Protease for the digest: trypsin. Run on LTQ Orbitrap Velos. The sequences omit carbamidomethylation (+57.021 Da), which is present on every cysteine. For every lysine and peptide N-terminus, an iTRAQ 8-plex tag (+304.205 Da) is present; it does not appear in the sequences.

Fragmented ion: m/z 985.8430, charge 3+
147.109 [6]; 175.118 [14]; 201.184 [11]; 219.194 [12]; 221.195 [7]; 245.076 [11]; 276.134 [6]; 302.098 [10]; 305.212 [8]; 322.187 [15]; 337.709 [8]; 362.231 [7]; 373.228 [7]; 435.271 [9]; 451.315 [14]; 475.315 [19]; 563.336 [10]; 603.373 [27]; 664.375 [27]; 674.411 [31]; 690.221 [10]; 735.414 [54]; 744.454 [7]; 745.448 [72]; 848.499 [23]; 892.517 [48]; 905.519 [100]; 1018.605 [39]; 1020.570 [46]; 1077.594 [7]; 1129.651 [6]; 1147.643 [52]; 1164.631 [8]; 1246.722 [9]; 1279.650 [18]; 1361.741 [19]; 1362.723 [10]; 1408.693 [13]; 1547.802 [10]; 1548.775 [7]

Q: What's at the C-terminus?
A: R, arginine.

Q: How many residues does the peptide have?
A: 25 residues in total.

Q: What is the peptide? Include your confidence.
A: GLQAAFQGSDEGEDVELGIATQIFR (confidence 0.99)

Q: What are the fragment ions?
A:
175.118	y1 +R
322.187	y2 +F
435.271	y3 +I
563.336	y4 +Q
664.375	y5 +T
735.414	y6 +A
848.499	y7 +I
905.519	y8 +G
1018.605	y9 +L
1147.643	y10 +E
1246.722	y11 +V
1361.741	y12 +D
1547.802	y14 +GE
362.231	b1 +G
475.315	b2 +L
603.373	b3 +Q
674.411	b4 +A
745.448	b5 +A
892.517	b6 +F
1020.570	b7 +Q
1077.594	b8 +G
1164.631	b9 +S
1279.650	b10 +D
1408.693	b11 +E
245.076	internal DE
276.134	internal FQ
302.098	internal DEG
305.212	cleaved tag

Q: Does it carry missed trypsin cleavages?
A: No site was missed.